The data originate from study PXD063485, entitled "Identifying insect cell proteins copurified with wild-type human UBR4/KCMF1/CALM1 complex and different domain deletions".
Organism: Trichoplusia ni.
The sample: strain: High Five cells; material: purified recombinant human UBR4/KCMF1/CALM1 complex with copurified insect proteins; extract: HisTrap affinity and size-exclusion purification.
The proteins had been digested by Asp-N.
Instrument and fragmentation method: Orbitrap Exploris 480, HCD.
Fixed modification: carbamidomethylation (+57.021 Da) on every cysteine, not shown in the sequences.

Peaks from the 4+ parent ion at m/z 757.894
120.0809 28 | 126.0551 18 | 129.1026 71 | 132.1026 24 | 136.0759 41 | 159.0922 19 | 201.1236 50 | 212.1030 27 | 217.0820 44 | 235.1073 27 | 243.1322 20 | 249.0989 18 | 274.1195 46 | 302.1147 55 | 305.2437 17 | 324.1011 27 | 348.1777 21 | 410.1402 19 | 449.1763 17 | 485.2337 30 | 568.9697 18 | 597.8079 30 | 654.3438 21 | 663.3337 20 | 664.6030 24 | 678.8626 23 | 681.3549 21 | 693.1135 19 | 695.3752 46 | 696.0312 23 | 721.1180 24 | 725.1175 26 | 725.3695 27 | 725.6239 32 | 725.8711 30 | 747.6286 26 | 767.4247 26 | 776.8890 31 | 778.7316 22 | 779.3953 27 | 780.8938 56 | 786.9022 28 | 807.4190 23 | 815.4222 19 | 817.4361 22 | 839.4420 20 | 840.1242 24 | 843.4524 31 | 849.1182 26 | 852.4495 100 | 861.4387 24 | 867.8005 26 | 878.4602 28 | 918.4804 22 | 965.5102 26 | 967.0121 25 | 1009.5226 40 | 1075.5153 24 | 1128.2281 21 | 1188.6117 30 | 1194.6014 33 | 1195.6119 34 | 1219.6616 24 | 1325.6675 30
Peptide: DWQAKEGLFIHPGELLPHQHPIHSEL - 90%
Mods: none | Calculated mass: 3027.5355 Da | Bond coverage: 11 of 25 | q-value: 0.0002 | Source protein: Stromal cell-derived factor 2 (LOC113492843, A0A7E5VDG0) | Residues: 200-225 | Organism: Trichoplusia ni | Precursor neutral mass: 3027.547 Da | Residues whose order the peaks leave open: D1-W2, Q3-A4, K5-F9, P12-L15, P17-H20, P21-I22, S24-E25
Peak annotations: y1 +L (132.10), y3 +SE (348.18), y4 +H (485.23), y6 +PI (695.38), y10 (1194.60), y10 2+ (597.81), y11 2+ +L (654.34), y15 2+ (852.45), y22 3+ (843.45), b2 +DW (302.11), b9 (1075.52), b10 +I (1188.61), b11 +H (1325.67), b11 2+ (663.33), b15 2+ (861.44), b20 3+ (778.73), y2-H2O (243.13), a2 (274.12), immonium F (120.08), immonium W (159.09), y10 isotope (1195.61)